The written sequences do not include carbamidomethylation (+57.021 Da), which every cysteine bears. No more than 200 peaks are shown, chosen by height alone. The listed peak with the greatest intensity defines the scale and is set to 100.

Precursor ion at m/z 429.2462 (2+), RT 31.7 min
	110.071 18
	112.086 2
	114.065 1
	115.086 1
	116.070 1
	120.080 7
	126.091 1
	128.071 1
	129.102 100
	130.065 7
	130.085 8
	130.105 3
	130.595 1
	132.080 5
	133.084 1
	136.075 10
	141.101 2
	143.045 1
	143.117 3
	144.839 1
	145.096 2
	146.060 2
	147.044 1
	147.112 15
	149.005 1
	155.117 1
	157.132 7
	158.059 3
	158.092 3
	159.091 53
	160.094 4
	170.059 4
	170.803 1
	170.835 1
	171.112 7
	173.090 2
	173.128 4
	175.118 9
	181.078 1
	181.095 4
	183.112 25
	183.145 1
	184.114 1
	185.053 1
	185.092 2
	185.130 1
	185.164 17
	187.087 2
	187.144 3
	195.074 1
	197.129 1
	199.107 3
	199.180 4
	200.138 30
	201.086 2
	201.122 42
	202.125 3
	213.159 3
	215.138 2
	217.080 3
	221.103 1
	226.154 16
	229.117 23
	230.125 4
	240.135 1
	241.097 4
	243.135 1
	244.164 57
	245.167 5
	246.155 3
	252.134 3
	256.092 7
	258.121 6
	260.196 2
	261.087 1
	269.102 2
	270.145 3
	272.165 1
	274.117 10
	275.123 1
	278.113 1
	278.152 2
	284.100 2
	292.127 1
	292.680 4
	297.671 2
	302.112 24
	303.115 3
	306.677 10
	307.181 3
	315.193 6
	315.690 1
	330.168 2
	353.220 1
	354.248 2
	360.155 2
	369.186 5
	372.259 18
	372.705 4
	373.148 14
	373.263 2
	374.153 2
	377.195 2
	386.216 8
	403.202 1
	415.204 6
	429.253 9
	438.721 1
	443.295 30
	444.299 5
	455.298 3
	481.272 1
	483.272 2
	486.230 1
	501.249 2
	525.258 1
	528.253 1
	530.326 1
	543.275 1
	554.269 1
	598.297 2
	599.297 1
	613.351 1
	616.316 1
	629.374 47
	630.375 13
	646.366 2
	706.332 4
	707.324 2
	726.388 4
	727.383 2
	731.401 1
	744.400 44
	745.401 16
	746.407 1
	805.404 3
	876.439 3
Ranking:
- LDWAKPK (confidence 99%)
Modifications: none
Monoisotopic mass: 856.4807 Da
Precursor error: -3.3 ppm
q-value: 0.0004
Protein match: Nucleolin (NCL, P19338)
Residues: 642-648
Protein's organism: Homo sapiens
Observed mass: 856.478 Da
Specificity: one end was not made by the enzyme
Marked peaks: 129.102 [y1-H2O], 130.085 [y1-NH3], 130.105 [y1-H2O iso1], 147.112 [y1], 159.091 [imm W], 160.094 [imm W iso1], 200.138 [internal-AK], 201.122 [a2], 202.125 [a2 iso1], 226.154 [y2-H2O], 229.117 [b2], 230.125 [internal-WA-CO], 244.164 [y2], 245.167 [y2 iso1], 258.121 [internal-WA], 274.117 [internal-DW-CO], 275.123 [internal-DW-CO iso1], 302.112 [internal-DW], 303.115 [internal-DW iso1], 306.677 [y5-NH3²⁺], 307.181 [y5-NH3²⁺ iso1], 315.193 [y5²⁺], 354.248 [y3-H2O], 372.259 [y3], 372.705 [y6²⁺], 373.148 [internal-DWA], 373.263 [y3 iso1], 374.153 [internal-DWA iso1], 386.216 [internal-WAK], 443.295 [y4], 444.299 [y4 iso1], 483.272 [internal-WAKP], 486.230 [b4], 629.374 [y5], 630.375 [y5 iso1], 726.388 [y6-H2O], 744.400 [y6], 745.401 [y6 iso1], 746.407 [y6 iso2]

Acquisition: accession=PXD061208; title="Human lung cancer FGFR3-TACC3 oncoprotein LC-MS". Sample species: Homo sapiens. Sample details: strain: A549; material: cell lysate immunoprecipitate; genotype: FGFR3 overexpression; extract: anti-FLAG immunoprecipitation. Protease: trypsin. Fragmentation: HCD; instrument: Orbitrap Exploris 480.